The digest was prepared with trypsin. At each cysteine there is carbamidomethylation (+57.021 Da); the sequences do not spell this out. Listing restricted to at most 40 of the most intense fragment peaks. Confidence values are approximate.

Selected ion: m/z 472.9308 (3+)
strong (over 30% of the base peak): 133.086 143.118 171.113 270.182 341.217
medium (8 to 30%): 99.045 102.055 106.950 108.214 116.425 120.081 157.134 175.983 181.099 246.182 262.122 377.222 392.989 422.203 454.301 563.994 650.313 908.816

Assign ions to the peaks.
246.182  y2+ +VK
377.222  y3+ +M
650.313  y6+ +SDA
171.113  b2+ +GL
270.182  b3+ +V
341.217  b4+ +A
454.301  b5+ +L
143.118  a2+
102.055  Imm-E

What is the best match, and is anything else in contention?
  GLVALIEASDAMVK (99%)

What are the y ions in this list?
y2, y3 and y6.

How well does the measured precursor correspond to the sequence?
The deviation from the calculated m/z of 472.9304 is +0.8 ppm.

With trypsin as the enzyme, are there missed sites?
Count: 0.